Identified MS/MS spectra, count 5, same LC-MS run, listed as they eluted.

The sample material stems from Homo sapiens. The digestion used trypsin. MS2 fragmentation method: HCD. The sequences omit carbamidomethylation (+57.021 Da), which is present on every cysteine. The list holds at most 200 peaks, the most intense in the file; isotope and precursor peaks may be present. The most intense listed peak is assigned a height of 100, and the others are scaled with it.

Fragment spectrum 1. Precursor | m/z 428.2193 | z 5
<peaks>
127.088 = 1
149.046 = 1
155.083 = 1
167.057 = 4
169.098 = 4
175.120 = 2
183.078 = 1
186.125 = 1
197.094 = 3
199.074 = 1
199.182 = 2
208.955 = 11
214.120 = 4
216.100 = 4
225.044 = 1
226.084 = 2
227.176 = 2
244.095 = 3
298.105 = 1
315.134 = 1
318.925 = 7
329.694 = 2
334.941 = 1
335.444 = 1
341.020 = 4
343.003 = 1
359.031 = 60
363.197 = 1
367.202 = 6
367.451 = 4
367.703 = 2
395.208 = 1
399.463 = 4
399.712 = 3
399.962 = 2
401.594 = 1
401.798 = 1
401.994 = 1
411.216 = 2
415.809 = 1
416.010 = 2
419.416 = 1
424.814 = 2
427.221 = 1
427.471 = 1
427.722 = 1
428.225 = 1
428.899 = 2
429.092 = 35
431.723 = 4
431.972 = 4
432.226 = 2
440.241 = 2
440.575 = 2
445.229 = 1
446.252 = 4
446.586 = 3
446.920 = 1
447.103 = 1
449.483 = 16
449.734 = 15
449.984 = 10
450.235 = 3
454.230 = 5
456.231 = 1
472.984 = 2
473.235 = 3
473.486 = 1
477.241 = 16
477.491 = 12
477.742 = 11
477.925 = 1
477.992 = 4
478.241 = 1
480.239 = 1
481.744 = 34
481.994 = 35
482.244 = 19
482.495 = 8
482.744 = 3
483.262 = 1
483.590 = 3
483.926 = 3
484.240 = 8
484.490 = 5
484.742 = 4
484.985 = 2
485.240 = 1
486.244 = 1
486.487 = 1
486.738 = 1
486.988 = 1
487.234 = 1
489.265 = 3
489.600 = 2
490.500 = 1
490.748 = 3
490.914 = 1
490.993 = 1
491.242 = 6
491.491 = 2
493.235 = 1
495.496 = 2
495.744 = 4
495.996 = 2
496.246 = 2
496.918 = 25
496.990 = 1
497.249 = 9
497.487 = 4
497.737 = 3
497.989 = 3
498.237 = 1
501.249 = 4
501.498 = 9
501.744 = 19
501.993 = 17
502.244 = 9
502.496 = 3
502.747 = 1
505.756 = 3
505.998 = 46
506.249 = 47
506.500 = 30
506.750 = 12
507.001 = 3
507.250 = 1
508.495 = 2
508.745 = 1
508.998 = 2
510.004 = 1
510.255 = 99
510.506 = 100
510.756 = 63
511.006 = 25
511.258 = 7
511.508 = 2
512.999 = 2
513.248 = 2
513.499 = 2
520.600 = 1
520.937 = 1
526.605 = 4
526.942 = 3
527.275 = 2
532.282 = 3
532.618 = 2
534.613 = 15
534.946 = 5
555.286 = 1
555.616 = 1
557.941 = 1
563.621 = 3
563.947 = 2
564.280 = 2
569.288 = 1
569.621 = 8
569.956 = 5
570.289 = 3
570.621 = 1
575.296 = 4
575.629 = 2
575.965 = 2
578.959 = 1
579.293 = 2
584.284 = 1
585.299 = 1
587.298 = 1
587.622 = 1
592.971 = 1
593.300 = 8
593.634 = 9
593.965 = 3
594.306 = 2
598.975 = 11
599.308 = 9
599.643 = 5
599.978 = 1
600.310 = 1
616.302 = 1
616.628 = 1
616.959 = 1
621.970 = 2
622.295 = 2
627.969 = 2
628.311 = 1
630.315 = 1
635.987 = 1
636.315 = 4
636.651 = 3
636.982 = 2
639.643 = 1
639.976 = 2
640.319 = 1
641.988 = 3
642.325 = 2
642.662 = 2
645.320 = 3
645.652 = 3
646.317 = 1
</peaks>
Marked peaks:
y14+++ 598.975
y14+++ 13C 599.308
y14+++ 13C2 599.643
y10+++ 446.252
y13+++ 575.296
b2 214.120
y15+++ 641.988
y10+++ 13C 446.586
y11+++ 489.265
y12+++ 532.282
b2-NH3 197.094
y15+++ 13C 642.325
y13+++ 13C 575.629
y1 175.120
y3 440.241
y11+++ 13C 489.600
y15+++ 13C2 642.662
y12+++ 13C 532.618
y13+++ 13C2 575.965
prec-NH3^5 424.814
y14+++ 13C3 599.978
y10+++ 13C2 446.920
y4 569.288
a2 186.125
y7++ 456.231
y5++ 363.197
Likeliest peptide: VNEAEEERLRGEREHQR
Estimated probability: 90%
PTMs: none
Measured neutral mass: 2136.060 Da

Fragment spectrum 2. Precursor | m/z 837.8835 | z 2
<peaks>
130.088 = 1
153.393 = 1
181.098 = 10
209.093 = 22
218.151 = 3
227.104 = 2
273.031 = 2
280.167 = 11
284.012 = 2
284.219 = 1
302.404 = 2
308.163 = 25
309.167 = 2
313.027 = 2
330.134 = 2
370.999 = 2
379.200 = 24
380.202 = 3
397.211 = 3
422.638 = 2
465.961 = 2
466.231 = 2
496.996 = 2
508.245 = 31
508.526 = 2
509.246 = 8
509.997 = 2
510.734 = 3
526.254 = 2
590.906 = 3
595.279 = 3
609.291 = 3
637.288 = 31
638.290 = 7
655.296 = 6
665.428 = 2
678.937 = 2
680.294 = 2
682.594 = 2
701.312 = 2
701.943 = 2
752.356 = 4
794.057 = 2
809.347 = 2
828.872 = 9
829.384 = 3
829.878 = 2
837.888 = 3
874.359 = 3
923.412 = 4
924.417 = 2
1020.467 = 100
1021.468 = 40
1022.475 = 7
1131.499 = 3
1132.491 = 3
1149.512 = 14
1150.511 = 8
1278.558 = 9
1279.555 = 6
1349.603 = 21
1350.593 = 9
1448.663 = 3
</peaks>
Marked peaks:
y12 1020.467
y12 13C 1021.468
b6-H2O 637.288
b5-H2O 508.245
b3-H2O 308.163
b4-H2O 379.200
b2-H2O 209.093
y15 1349.603
y13 1149.512
prec-H2O++ 828.872
y14 1278.558
y13 13C 1150.511
b5-H2O 13C 509.246
b6-H2O 13C 638.290
y12 13C2 1022.475
b6 655.296
y14 13C 1279.555
b7 752.356
b10 923.412
y16 1448.663
y2 218.151
b4-H2O 13C 380.202
y12++ 510.734
y13-H2O 1131.499
b4 397.211
prec++ 837.888
b5 526.254
b2 227.104
b10 13C 924.417
b3-H2O 13C 309.167
AEE internal 330.134
y1-NH3 130.088
Likeliest peptide: [Acetyl]-SPVAEEPGGGGSSSSEAK
Estimated probability: 90%
PTMs: acetylation on the N-terminus
Measured neutral mass: 1673.752 Da

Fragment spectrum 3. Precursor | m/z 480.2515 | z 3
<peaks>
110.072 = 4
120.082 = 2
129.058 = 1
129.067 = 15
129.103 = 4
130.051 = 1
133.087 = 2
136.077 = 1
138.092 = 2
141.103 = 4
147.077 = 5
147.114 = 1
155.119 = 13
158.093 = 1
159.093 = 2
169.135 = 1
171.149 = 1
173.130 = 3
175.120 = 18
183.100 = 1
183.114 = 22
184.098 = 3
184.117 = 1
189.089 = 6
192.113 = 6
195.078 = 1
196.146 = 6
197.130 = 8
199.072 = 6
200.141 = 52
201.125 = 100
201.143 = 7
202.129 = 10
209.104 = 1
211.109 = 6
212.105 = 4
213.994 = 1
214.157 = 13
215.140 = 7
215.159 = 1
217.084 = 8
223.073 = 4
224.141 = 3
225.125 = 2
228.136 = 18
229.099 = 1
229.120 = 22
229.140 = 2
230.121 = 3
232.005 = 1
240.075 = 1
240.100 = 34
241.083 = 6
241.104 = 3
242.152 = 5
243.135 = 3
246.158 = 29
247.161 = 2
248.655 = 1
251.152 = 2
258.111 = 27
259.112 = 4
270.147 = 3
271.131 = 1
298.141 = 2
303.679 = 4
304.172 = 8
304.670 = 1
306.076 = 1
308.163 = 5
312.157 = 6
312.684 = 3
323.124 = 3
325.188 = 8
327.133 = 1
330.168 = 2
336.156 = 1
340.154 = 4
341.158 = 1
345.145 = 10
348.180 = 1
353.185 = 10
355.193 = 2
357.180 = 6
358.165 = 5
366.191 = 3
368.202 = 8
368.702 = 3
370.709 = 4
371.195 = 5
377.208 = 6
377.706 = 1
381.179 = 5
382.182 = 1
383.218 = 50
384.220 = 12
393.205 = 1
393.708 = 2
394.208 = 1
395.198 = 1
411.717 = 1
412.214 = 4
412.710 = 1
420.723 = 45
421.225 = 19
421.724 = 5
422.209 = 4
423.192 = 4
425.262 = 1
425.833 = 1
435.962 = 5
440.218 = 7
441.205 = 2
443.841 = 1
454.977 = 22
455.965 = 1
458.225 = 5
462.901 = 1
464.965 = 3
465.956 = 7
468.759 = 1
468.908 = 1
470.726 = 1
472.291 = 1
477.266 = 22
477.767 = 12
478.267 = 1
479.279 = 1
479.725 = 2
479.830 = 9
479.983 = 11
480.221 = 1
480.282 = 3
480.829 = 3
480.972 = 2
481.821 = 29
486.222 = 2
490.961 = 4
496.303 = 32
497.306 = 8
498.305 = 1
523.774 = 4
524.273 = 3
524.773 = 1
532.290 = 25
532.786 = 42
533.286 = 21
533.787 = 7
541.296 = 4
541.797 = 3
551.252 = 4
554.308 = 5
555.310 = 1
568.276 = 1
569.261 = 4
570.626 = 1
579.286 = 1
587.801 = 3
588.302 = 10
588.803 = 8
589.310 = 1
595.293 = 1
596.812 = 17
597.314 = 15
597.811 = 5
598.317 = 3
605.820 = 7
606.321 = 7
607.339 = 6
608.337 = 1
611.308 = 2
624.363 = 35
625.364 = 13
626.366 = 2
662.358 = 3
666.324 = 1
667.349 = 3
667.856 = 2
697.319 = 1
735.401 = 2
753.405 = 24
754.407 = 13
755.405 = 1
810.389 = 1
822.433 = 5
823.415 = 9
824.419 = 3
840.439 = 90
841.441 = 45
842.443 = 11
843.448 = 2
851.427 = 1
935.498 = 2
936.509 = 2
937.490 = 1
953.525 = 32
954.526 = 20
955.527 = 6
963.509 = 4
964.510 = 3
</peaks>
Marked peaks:
a2 201.125
y7 840.439
y3 383.218
y7 13C 841.441
y7++ 420.723
y9-NH3++ 532.786
y5 624.363
EQ-H2O internal 240.100
y4 496.303
y8 953.525
y2 246.158
EQ internal 258.111
y9-H2O++ 532.290
y6 753.405
b2 229.120
y8++ 477.266
y9-NH3++ 13C 533.286
y8 13C 954.526
y7++ 13C 421.225
y1 175.120
y10-H2O++ 596.812
y10-H2O++ 13C 597.314
y6 13C 754.407
QI-CO internal 214.157
y5 13C 625.364
y8++ 13C 477.767
y3 13C 384.220
y7 13C2 842.443
SEQ internal 345.145
LEQ-H2O internal 353.185
a2 13C 202.129
y7-NH3 823.415
y6-H2O++ 368.202
y5-NH3++ 304.172
SE internal 217.084
y4 13C 497.306
y10++ 13C 606.321
y9-NH3++ 13C2 533.787
y10++ 605.820
LE-CO internal 215.140
SE-CO internal 189.089
y6++ 377.208
y3++ 192.113
y5-NH3 607.339
y8 13C2 955.527
b2-H2O 211.109
SE-H2O internal 199.072
y7-H2O 822.433
QI internal 242.152
y10-H2O++ 13C2 597.811
y7++ 13C2 421.724
a4 458.225
b3 358.165
LEQ internal 371.195
imm(H) 110.072
b3-H2O 340.154
y9++ 541.296
y7-NH3++ 412.214
EQ internal 13C 259.112
y6-H2O++ 13C 368.702
b2 13C 230.121
y9++ 13C 541.797
y7-NH3 13C 824.419
y10-H2O++ 13C3 598.317
y3-NH3 366.191
y5++ 312.684
y11++ 662.358
EQ-H2O internal 13C 241.104
LE internal 243.135
y6-H2O 735.401
y7 13C3 843.448
LE-H2O internal 225.125
b4 486.222
y2 13C 247.161
y5 13C2 626.366
IH internal 251.152
a3 330.168
y6++ 13C 377.706
y8++ 13C2 478.267
QI-CO internal 13C 215.159
y5-NH3++ 13C 304.670
y7-H2O++ 411.717
HA internal 209.104
y5-NH3 13C 608.337
y6 13C2 755.405
y4++ 248.655
SEQ-H2O internal 327.133
b3-H2O 13C 341.158
y1-NH3 158.093
y4 13C2 498.305
Likeliest peptide: N[Deamidated]LEQISEQIHAR
Estimated probability: 99%
PTMs: deamidation on N1
Measured neutral mass: 1437.733 Da

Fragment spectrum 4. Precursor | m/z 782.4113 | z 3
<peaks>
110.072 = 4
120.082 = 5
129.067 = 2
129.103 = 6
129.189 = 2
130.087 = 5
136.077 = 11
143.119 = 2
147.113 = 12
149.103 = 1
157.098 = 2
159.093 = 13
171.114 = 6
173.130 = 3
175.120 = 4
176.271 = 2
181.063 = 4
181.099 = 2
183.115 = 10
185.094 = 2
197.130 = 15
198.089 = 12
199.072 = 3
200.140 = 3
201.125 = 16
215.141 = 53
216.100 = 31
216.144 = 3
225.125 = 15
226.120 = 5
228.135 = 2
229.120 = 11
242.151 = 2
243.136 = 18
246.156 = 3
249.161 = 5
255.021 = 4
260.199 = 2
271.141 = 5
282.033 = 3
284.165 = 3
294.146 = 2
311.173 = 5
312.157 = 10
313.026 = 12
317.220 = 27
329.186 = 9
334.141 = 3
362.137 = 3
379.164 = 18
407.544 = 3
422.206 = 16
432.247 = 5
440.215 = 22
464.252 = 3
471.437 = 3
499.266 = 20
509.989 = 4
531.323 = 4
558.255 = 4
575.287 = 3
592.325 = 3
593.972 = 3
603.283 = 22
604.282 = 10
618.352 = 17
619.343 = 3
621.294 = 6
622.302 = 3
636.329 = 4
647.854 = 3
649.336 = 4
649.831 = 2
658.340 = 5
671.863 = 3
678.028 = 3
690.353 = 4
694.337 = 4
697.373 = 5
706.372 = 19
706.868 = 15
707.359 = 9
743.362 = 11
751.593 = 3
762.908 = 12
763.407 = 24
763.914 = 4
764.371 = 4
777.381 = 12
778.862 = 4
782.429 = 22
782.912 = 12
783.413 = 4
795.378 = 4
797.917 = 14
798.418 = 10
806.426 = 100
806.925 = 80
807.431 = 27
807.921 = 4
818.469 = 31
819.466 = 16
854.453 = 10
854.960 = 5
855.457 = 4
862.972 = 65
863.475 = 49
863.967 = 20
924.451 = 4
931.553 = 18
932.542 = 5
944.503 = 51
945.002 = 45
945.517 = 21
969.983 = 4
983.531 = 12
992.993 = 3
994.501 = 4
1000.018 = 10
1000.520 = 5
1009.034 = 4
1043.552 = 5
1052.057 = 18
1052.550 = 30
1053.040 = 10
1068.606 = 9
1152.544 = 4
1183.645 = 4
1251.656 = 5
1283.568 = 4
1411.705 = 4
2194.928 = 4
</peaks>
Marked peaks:
y15++ 806.426
y15++ 13C 806.925
y16++ 862.972
a2 215.141
y17++ 944.503
y16++ 13C 863.475
y17++ 13C 945.002
SQ internal 216.100
y8 818.469
y19++ 13C 1052.550
y15++ 13C2 807.431
y3 317.220
b5-H2O 603.283
b4-H2O 440.215
y13++ 706.372
y9 931.553
y19++ 1052.057
b2 243.136
SQY internal 379.164
y6 618.352
LS internal 201.125
y8 13C 819.466
y13++ 13C 706.868
b2-H2O 225.125
y15-NH3++ 797.917
y14++ 762.908
y1 147.113
SQ-H2O internal 198.089
imm(Y) 136.077
y16-NH3++ 854.453
y15-NH3++ 13C 798.418
y18-NH3++ 1000.018
b5-H2O 13C 604.282
b3-H2O 312.157
LS-H2O internal 183.115
LSQ internal 329.186
y10 1068.606
GL internal 171.114
b5 621.294
y1-H2O 129.103
y18-NH3++ 13C 1000.520
y1-NH3 130.087
y16-NH3++ 13C 854.960
y4 432.247
LSQ-H2O internal 311.173
y13-H2O++ 697.373
y16-NH3++ 13C2 855.457
y5 531.323
y12++ 649.336
y13 1411.705
imm(H) 110.072
b13++ 764.371
b5 13C 622.302
LS-CO internal 173.130
a2 13C 216.144
LN-CO internal 200.140
LN internal 228.135
y2 260.199
GL-CO internal 143.119
Likeliest peptide: ELSQYISLNDNHISISVDGLK
Estimated probability: 98%
PTMs: none
Measured neutral mass: 2344.212 Da

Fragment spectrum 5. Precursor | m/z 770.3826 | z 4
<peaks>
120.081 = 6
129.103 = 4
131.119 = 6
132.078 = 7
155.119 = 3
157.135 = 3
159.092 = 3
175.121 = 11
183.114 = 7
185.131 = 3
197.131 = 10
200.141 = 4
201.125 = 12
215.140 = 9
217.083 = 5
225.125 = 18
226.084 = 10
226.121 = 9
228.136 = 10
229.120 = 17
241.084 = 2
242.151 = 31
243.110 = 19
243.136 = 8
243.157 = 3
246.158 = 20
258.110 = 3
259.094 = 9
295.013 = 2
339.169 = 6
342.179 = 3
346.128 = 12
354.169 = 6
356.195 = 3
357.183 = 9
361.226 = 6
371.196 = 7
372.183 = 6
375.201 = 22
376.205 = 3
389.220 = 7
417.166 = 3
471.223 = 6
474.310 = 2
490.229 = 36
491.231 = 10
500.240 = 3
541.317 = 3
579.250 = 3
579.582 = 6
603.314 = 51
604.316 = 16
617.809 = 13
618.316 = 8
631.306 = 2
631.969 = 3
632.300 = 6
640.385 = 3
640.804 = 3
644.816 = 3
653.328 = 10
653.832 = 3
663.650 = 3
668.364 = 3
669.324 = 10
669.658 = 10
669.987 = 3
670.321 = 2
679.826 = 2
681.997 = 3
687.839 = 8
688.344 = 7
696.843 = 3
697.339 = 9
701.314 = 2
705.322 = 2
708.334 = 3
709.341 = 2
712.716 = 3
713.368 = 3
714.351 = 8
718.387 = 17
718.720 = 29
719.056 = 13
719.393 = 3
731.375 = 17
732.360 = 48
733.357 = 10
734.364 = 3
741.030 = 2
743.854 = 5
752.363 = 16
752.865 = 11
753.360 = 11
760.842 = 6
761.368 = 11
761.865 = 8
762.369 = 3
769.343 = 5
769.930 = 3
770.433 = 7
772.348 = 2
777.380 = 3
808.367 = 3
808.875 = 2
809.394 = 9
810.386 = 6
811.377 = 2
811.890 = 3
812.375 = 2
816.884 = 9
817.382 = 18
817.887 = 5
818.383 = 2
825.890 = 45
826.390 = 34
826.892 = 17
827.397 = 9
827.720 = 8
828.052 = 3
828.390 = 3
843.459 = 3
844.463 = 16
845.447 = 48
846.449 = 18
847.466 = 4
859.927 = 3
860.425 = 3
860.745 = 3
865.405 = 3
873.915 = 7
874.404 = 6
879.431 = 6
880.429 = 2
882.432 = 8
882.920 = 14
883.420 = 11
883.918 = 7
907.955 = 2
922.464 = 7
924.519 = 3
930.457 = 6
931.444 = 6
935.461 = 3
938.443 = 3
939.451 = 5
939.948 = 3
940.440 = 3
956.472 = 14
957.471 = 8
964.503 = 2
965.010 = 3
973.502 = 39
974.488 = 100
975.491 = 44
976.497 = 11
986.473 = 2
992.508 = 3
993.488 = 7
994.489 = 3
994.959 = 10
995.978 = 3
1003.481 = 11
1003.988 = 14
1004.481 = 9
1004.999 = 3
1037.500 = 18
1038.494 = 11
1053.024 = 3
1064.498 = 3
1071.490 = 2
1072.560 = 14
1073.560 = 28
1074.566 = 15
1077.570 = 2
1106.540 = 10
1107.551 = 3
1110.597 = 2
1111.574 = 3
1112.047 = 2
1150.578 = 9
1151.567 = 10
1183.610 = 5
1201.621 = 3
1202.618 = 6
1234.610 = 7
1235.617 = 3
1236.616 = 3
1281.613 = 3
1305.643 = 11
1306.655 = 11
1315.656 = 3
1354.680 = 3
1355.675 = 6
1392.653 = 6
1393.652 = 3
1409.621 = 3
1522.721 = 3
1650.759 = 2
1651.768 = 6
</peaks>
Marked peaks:
y8 974.488
y5 603.314
y6 732.360
y7 845.447
b14++ 825.890
y8 13C 975.491
y4 490.229
b14++ 13C 826.390
b2 242.151
y9 1073.560
y3 375.201
y2 246.158
NQ internal 243.110
b14-NH3++ 817.382
y7 13C 846.449
b2-NH3 225.125
VE internal 229.120
b14++ 13C2 826.892
y5 13C 604.316
b13-H2O++ 752.363
y9 13C 1074.566
b17++ 13C 1003.988
y8-H2O 956.472
b10++ 617.809
SEE internal 346.128
VE-CO internal 201.125
b13-H2O++ 13C 752.865
b11 13C 1306.655
b11 1305.643
b17++ 1003.481
b13-H2O++ 13C2 753.360
b13++ 761.368
y8 13C2 976.497
y1 175.121
b11++ 653.328
y6 13C 733.357
y4 13C 491.231
LN internal 228.136
b9 1106.540
b17-NH3++ 994.959
EE internal 259.094
b14++ 13C3 827.397
EL-CO internal 215.140
b14-H2O++ 816.884
y3-H2O 357.183
b17++ 13C2 1004.481
EL internal 243.136
y6-H2O 714.351
b12-H2O++ 687.839
b15++ 882.432
b10++ 13C 618.316
y8-H2O 13C 957.471
b13++ 13C 761.865
b12-H2O++ 13C 688.344
b10 1234.610
b3 371.196
b15-NH3++ 873.915
NQVE internal 471.223
b7 879.431
b16-H2O++ 930.457
b3-NH3 354.169
y10-H2O 1183.610
SE internal 217.083
b16++ 939.451
b14-NH3++ 13C 817.887
LN-CO internal 200.141
NQV internal 342.179
b12++ 696.843
b13++ 13C2 762.369
LNQ internal 356.195
y22+++ 860.425
y23++ 1354.680
b11++ 13C 653.832
b9 13C 1107.551
b10 13C 1235.617
y10 1201.621
y22-NH3++ 1281.613
y11 1315.656
b8 992.508
b4 500.240
b11-NH3++ 644.816
y3 13C 376.205
b10 13C2 1236.616
QE internal 258.110
b16++ 13C 939.948
y6 13C2 734.364
b18++ 1053.024
b2 13C 243.157
ASEE internal 417.166
b14 1650.759
EE-H2O internal 241.084
b14-NH3++ 13C2 818.383
b7 13C 880.429
Likeliest peptide: IQEELEHLNQASEEINQVELQ[Deamidated]LDEAR
Estimated probability: 90%
PTMs: deamidation on Q21
Measured neutral mass: 3077.501 Da